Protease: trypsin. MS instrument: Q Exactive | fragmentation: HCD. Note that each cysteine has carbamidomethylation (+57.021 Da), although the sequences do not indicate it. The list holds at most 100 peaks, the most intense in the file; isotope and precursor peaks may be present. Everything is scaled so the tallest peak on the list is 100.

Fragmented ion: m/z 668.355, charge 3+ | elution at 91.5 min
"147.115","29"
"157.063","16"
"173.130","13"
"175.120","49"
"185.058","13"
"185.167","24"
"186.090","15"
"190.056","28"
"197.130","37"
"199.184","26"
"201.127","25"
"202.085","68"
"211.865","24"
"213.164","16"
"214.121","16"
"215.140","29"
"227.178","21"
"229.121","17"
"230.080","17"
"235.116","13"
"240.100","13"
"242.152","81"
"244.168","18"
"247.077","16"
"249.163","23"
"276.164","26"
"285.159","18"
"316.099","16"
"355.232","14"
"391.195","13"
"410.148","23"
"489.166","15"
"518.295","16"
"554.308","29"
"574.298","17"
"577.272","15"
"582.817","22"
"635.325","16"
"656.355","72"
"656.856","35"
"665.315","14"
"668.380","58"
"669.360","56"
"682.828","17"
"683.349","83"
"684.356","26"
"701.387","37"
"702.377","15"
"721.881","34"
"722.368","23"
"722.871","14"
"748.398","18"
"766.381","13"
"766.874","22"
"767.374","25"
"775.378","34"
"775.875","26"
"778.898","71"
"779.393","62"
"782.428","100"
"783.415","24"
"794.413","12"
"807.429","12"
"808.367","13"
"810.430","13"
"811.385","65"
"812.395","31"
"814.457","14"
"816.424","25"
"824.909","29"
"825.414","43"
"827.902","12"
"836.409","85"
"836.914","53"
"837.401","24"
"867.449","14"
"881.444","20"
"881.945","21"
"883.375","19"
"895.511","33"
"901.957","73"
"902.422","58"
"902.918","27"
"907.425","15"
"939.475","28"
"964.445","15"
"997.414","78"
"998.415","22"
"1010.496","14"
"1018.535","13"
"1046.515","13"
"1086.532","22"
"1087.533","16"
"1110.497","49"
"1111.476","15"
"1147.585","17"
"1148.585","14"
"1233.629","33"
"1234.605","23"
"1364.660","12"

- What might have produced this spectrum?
  GALLVNAMFFKPHWDEK - 99%

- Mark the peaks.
  y_1 (147.115), b_3 (242.152), b_4 (355.232), y_4 (577.272), y_10^2 (682.828), y_12-18^2 (766.381), y_12-17^2 (766.874), y_12-17^2 isotope (767.374), y_12^2 (775.378), y_12^2 isotope (775.875), y_6 (811.385), y_6 isotope (812.395), y_13^2 (824.909), y_13^2 isotope (825.414), y_14^2 (881.444), y_14^2 isotope (881.945), y_7 (939.475), y_8 (1086.532), y_8 isotope (1087.533), y_9 (1233.629), y_10 (1364.660)